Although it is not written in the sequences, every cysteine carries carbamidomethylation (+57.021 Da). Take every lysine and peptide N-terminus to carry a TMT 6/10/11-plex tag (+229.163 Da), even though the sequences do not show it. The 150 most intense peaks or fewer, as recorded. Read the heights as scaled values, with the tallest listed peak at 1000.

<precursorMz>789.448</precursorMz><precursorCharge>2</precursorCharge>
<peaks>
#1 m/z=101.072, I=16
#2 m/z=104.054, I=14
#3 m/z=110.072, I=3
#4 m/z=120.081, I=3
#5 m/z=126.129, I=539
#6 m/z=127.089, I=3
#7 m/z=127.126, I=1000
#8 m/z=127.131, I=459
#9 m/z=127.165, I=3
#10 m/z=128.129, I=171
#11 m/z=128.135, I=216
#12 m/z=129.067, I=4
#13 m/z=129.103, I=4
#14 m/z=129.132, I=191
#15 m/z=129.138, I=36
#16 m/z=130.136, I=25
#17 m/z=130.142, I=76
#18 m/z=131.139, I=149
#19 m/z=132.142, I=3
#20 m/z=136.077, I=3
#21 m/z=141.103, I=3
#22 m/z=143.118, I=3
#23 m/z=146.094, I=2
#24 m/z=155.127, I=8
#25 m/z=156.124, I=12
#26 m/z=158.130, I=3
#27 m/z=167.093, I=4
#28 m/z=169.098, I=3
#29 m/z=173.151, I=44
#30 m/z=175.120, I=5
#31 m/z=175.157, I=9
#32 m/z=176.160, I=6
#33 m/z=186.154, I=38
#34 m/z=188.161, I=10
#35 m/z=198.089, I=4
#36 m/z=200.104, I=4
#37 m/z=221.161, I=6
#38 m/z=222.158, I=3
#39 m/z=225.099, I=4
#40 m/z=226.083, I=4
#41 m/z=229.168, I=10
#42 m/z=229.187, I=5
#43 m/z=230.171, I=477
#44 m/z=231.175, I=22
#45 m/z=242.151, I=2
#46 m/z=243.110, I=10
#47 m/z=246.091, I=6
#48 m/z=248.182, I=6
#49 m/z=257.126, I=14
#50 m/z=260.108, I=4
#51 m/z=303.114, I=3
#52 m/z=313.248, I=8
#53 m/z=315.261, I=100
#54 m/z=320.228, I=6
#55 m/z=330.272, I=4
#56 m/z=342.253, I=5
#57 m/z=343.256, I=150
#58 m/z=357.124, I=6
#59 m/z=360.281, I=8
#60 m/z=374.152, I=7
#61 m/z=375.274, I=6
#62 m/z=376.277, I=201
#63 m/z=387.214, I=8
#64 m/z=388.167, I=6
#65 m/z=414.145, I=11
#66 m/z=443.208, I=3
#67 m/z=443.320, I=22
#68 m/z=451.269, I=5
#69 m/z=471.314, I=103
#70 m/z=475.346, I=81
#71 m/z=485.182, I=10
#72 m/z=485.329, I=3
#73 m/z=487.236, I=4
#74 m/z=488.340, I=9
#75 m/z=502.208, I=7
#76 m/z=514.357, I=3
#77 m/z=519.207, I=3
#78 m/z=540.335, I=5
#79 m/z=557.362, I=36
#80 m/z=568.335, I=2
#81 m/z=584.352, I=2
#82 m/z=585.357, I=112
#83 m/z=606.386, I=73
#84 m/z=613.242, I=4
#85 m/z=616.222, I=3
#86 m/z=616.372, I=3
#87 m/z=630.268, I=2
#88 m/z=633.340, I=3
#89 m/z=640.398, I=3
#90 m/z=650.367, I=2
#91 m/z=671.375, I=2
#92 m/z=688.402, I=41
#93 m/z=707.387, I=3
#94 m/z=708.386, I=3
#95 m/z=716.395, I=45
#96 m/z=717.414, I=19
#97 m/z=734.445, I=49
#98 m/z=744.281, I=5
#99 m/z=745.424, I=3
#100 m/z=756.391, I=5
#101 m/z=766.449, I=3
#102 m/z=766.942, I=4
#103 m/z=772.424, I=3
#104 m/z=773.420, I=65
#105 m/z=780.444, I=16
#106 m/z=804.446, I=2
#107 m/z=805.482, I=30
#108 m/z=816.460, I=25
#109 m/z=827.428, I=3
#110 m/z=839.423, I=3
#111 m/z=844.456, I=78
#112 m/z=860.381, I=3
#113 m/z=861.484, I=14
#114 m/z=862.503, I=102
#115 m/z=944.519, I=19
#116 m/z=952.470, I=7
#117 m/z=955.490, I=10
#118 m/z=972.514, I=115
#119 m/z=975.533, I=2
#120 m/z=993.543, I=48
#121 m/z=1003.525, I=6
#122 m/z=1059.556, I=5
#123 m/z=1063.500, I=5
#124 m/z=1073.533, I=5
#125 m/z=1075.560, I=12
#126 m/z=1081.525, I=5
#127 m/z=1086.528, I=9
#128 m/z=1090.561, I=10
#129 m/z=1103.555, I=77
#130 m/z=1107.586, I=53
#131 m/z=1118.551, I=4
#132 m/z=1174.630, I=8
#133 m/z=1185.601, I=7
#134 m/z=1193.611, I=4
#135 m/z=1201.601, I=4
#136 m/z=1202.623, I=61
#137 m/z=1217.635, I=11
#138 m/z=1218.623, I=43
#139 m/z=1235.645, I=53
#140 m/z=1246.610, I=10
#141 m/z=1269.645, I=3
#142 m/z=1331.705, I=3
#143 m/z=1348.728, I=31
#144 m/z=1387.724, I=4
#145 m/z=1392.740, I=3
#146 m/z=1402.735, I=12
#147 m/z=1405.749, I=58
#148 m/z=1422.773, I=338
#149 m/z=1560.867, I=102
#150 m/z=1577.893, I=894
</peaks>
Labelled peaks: 376.277: y1, 475.346: y2, 606.386: y3, 734.445: y4, 805.482: y5, 862.503: y6, 993.543: y7, 1107.586: y8, 1235.645: y9, 343.256: b1, 471.314: b2, 585.357: b3, 716.395: b4, 773.420: b5, 844.456: b6, 972.514: b7, 1103.555: b8, 1202.623: b9, 717.414: y4-NH3, 1090.561: y8-NH3, 1218.623: y9-NH3, 568.335: b3-NH3, 756.391: b5-NH3, 827.428: b6-NH3, 955.490: b7-NH3, 1086.528: b8-NH3, 1185.601: b9-NH3, 315.261: a1, 443.320: a2, 557.362: a3, 688.402: a4, 745.424: a5, 816.460: a6, 944.519: a7, 1075.560: a8, 1174.630: a9, 780.444: precursor-H2O++, 1577.893: precursor, 129.067: int. GA, 200.104: int. AQ, 243.110: int. QN, 246.091: int. NM, 257.126: int. GAQ, 260.108: int. QM, 303.114: int. NMG, 374.152: int. QNM, 388.167: int. MGAQ, 101.072: imm. Q, 104.054: imm. M, 230.171: tag ion, 126.129: reporter, 127.126: reporter, 127.131: reporter, 128.129: reporter, 128.135: reporter, 129.132: reporter, 129.138: reporter, 130.136: reporter, 130.142: reporter, 131.139: reporter, 132.142: reporter iso1, 231.175: tag ion iso1
Putative peptide: LQNMGAQMVK (confident)
Formula: C62[13C]8H122N16[15N]2O18S2
Calculated mass: 1576.8835 Da
Bonds covered: 9 of 9
Protein's organism: Cupriavidus necator
Stretches of unproven order: none

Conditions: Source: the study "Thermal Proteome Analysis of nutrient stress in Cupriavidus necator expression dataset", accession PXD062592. This one is from Cupriavidus necator H16. Sample details: strain: H16; material: cells. The peptides result from digestion with trypsin. Acquired on Q Exactive. Multiply charged fragments may be listed at their singly charged m/z, since the data were charge-deconvoluted.